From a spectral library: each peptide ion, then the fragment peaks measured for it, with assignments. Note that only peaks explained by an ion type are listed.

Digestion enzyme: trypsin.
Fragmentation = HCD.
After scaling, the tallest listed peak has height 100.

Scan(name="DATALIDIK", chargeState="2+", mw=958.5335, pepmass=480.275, mz=[129.102, 130.087, 147.113, 159.077, 187.071, 260.197, 270.109, 286.177, 288.119, 341.148, 342.204, 375.224, 413.241, 488.312, 601.394, 672.430, 773.478], rel_int=[46, 35, 79, 83, 38, 100, 21, 8, 8, 17, 20, 25, 15, 26, 41, 37, 26], ann=["y1-H2O", "y1-NH3", "y1", "a2", "b2", "y2", "b3-H2O", "TAL internal", "b3", "b4-H2O", "LID internal", "y3", "ALID internal", "y4", "y5", "y6", "y7"])
Probability correct: 99%

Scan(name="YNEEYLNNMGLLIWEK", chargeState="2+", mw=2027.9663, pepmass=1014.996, mz=[159.092, 216.099, 244.093, 261.087, 276.157, 278.114, 390.130, 407.160, 462.234, 519.174, 536.203, 575.324, 688.403, 858.515, 1103.600, 1217.643, 1330.713, 1493.804], rel_int=[12, 14, 19, 18, 15, 43, 17, 23, 100, 19, 35, 43, 23, 26, 18, 38, 38, 21], ann=["imm(W)", "NE-CO internal", "NE internal", "b2-NH3", "y2", "b2", "b3-NH3", "b3", "y3", "b4-NH3", "b4", "y4", "y5", "y7", "y9", "y10", "y11", "y12"])
Probability correct: 99%

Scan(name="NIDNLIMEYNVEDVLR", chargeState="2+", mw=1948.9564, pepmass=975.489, mz=[175.120, 200.140, 228.134, 230.077, 343.161, 457.208, 553.259, 570.291, 844.461, 1007.509, 1136.572, 1267.599, 1380.709, 1722.822], rel_int=[22, 48, 31, 15, 16, 17, 12, 33, 16, 24, 20, 100, 51, 19], ann=["y1", "a2", "b2", "DN internal", "b3", "b4", "b5-NH3", "b5", "y7", "y8", "y9", "y10", "y11", "y14"])
Probability correct: 99%

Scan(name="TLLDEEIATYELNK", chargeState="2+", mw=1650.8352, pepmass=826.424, mz=[187.144, 200.139, 215.139, 228.133, 229.119, 244.130, 245.077, 259.093, 261.157, 358.161, 374.121, 374.241, 394.161, 487.205, 503.285, 572.298, 666.354, 683.328, 767.393, 838.431, 951.518, 1080.560, 1209.602, 1324.626, 1437.724], rel_int=[100, 8, 52, 6, 7, 5, 9, 5, 25, 5, 6, 12, 4, 11, 13, 4, 10, 4, 19, 35, 18, 17, 13, 25, 25], ann=["a2", "LN-CO internal", "b2", "LN internal", "LD internal", "y2-NH3", "DE internal", "EE internal", "y2", "LDE internal", "DEE internal", "y3", "TYE internal", "LDEE internal", "y4", "b5", "y5", "b6-H2O", "y6", "y7", "y8", "y9", "y10", "y11", "y12"])
Probability correct: 99%